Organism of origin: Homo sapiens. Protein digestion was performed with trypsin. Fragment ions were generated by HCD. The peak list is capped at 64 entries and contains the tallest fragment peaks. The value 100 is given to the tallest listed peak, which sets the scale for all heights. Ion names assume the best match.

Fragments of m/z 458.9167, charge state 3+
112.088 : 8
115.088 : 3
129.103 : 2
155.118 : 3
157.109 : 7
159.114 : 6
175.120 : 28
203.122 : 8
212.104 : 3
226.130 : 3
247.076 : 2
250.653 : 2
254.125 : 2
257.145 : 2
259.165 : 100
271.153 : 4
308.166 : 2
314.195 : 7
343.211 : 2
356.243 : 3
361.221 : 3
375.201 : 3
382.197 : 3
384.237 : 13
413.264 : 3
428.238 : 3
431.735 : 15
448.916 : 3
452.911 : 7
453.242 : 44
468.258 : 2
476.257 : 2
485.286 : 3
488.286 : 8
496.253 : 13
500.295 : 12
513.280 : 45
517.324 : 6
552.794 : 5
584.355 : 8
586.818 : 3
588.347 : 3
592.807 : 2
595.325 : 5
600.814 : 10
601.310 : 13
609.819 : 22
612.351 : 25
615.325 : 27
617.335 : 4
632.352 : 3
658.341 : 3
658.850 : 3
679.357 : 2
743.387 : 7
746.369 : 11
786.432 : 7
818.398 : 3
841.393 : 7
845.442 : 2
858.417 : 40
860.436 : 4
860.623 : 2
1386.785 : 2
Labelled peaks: y1 175.120, y4 517.324, y4^2 259.165, y5 632.352, y6^2 382.197, y7^2 431.735, y8^2 496.253, y9^2 552.794, y10^2 609.819, b2 271.153, b3 384.237, b4 513.280, b4^2 257.145, b5 612.351, b6 743.387, b7 858.417, b10^2 600.814, y1-H2O 157.109, y2-NH3 314.195, y3-NH3 413.264, y4-NH3 500.295, y4-NH3^2 250.653, y5-NH3 615.325, y5-NH3^2 308.166, y6-NH3 746.369, y7-NH3 845.442, y10-NH3^2 601.310, b2-NH3 254.125, b5-NH3 595.325, b7-NH3 841.393, a3 356.243, a4 485.286, a5 584.355, precursor-H2O^3 452.911, precursor-NH3^3 453.242, internal MD 247.076, internal SVR 343.211, Imm-R-NH3 112.088
Proposed peptide: RNLEVMDSVRR (confidence 99%)
Modified residues: none | Monoisotopic mass: 1373.7198 Da | Mass error: +6.2 ppm | Bonds covered: 8 of 10 | From protein: Protein Wnt-4 (WNT4, P56705) | Species: Homo sapiens | Stretches of unproven order: S8-R10